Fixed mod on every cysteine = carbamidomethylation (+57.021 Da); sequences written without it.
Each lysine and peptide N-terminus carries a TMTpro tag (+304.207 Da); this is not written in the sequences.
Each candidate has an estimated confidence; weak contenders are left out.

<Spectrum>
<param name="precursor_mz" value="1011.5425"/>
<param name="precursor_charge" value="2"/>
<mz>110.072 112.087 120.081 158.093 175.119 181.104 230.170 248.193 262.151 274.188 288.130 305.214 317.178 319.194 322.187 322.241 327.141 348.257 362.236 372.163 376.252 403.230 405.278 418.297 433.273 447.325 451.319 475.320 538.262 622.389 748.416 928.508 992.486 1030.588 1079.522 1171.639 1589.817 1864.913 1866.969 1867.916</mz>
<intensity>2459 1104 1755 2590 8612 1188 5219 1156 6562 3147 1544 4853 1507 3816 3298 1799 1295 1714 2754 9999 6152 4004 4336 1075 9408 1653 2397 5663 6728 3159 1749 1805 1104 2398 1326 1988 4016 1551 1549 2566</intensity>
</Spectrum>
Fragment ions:
b(1) 433.27
y(1) 175.12
y(4) 538.26
intact tag 305.21
a(1) 405.28
y(14) 1589.82
y(2) 322.19
y(1)-NH3 158.09
imm. F 120.08
imm. R-NH3 112.09
Top candidate: QPTLQAAELIDSEFR
Confidence: high
PTMs: only the fixed ones | Formula: C83[13C]7H145N21[15N]2O29 | Intensity explained: 36% | Backbone bonds with an ion: 4 of 14 | Source protein: TATA-binding protein-associated factor 172 (BTAF1, O14981) | Stretches of unproven order: P2-D11, S12-E13

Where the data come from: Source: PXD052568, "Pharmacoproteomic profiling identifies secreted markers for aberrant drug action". Taxonomy: Homo sapiens. Sample details: strain: HepaRG. Protease: trypsin.